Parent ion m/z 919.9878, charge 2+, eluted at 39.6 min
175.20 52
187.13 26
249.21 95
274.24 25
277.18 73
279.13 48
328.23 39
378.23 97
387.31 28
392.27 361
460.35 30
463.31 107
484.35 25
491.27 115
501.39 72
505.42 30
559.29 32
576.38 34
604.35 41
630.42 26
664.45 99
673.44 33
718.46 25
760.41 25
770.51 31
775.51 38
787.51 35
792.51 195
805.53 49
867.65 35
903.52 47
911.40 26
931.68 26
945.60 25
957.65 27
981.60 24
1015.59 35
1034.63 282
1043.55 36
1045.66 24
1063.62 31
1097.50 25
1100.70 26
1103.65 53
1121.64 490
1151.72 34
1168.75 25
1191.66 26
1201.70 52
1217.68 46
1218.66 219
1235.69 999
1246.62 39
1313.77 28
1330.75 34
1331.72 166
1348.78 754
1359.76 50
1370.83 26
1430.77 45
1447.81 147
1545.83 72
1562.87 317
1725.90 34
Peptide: IYDVLNSIEQYNLVR - very strong, 99%
Elemental formula: C83H131N21O26 | Calculated monoisotopic mass: 1837.9574 Da | Precursor error: +2.0 ppm | Neutral mass: 1837.961 Da
Explained peaks: y10 1235.69, y11 1348.78, y9 1121.64, b3 392.27, y13 1562.87, y8 1034.63, y10-NH3 1218.66, y6 792.51, y11-NH3 1331.72, y12 1447.81, b4 491.27, a4 463.31, y5 664.45, a2 249.21, b2 277.18, y4 501.39, y13-NH3 1545.83, y9-H2O 1103.65, y1 175.20, b7 805.53, y7-H2O 903.52, y10-H2O 1217.68, y12-NH3 1430.77, b5 604.35, y6-NH3 775.51, b7-H2O 787.51, y11-H2O 1330.75, a5 576.38, y14 1725.90, y3 387.31, b6 718.46, y4-NH3 484.35, y2 274.24

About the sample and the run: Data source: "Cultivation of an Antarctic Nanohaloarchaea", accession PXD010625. Sample conditions: run type: fraction series; organism: Candidatus Nanohaloarchaeum antarcticus with Halorubrum lacusprofundi (enrichment co-culture); material: cells (whole cell protein extract); extract: SDS-PAGE gel slice, in-gel trypsin digest; fraction: gel slice below 52 kDa. The proteins were cleaved with trypsin. Spectrometer: Orbitrap Fusion Lumos. Fragment masses are of low resolution, good to about 0.5 m/z.